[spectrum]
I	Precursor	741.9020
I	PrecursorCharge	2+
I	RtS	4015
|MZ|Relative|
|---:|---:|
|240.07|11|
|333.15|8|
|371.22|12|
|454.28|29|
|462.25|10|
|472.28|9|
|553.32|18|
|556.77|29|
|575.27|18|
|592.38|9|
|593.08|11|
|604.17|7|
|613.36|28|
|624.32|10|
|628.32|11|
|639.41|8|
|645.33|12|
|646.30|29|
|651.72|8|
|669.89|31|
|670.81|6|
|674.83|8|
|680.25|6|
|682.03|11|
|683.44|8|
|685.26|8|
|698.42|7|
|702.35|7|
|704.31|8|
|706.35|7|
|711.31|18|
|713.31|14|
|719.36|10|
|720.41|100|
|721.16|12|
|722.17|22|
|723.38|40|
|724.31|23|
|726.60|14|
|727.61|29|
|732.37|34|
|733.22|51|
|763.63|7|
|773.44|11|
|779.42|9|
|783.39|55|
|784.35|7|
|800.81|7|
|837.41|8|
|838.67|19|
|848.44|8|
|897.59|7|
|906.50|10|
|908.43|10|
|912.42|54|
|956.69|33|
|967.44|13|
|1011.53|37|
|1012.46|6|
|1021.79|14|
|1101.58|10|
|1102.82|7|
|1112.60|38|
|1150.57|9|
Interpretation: [Carbamyl]-TLLTVEHALEASR
How sure: 0.85
Next best: anything else, 0.15
Calculated mass: 1481.7838 Da
Precursor mass error: +3.8 ppm
Protein: Transcriptional regulator (BAE27_15010, A0A1E7YIX6)
Location: 113-125
Organism: Acidithiobacillus caldus
Precursor neutral mass: 1481.789 Da
Annotated peaks: 240.07 b(2)-H2O, 333.15 y(3), 371.22 b(3), 454.28 b(4)-H2O, 462.25 y(4), 472.28 b(4), 553.32 b(5)-H2O, 556.77 y(10)²⁺, 575.27 y(5), 613.36 y(11)²⁺, 628.32 y(6)-H2O, 646.30 y(6), 669.89 y(12)²⁺, 683.44 b(6)-NH3, 733.22 precursor-H2O²⁺, 783.39 y(7), 784.35 y(7) M+1, 837.41 b(7), 908.43 b(8), 912.42 y(8), 1011.53 y(9), 1012.46 y(9) M+1, 1112.60 y(10), 1150.57 b(10)

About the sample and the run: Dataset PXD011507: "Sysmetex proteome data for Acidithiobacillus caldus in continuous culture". Source species: Acidithiobacillus caldus. Conditions of this sample: strain: DSM 8584; genome: GCF_000175575.2; setting: axenic continuous culture, 38 °C; medium: Mackintosh basal salt medium with 5 mM potassium tetrathionate, pH 2.0. enzyme=trypsin. Instrument used: LTQ Orbitrap Elite. Fragmentation used: CID. MS2 resolution: low (0.5 m/z tolerance).